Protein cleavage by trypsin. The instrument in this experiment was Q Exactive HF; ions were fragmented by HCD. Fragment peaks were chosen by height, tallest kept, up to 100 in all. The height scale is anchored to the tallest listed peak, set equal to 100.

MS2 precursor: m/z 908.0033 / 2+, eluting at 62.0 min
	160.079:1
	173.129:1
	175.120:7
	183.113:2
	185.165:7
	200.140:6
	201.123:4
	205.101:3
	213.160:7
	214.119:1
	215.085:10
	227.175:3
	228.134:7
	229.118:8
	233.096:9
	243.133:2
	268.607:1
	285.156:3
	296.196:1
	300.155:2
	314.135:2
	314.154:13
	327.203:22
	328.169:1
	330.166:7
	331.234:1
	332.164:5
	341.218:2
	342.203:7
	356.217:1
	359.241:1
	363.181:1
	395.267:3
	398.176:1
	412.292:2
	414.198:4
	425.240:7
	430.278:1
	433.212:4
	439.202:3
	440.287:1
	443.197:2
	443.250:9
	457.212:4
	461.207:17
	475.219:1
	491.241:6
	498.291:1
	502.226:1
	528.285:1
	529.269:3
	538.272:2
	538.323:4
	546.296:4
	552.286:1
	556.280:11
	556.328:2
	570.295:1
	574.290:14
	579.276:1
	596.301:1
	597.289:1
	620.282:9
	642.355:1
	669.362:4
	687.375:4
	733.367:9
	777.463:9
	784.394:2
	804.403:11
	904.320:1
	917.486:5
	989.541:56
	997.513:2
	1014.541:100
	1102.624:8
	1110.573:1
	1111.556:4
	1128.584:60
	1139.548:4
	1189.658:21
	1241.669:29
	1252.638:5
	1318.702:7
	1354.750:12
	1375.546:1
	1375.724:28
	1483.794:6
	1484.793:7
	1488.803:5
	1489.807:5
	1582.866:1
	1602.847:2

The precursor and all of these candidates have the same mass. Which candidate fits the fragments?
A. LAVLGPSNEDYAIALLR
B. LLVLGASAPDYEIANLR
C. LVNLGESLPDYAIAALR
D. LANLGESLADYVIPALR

Pick C, LVNLGESLPDYAIAALR.

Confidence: 99%
Peak assignments: 175.12 y1 | 185.17 a2 | 213.16 b2 | 285.16 internal NLG | 300.16 internal LGE | 327.20 b3 | 330.17 internal ESL | 359.24 y3 | 412.29 a4 | 414.20 internal NLGE | 430.28 y4 | 440.29 b4 | 777.46 y7 | 989.54 y9 | 1102.62 y10 | 1189.66 y11 | 1318.70 y12 | 1375.72 y13 | 1488.80 y14 | 1489.81 y14 isotope | 1602.85 y15
Probably mixed in: MTVELINPIAIEQGMR/2 at m/z 907.98, with 233.10 b2 | 332.16 b3 | 363.18 y3 | 461.21 b4 | 491.24 y4 | 574.29 b5 | 620.28 y5 | 687.38 b6 | 733.37 y6 | 804.40 y7 | 917.49 y8 | 1014.54 y9 | 1128.58 y10 | 1241.67 y11 | 1354.75 y12 | 1483.79 y13 | 1582.87 y14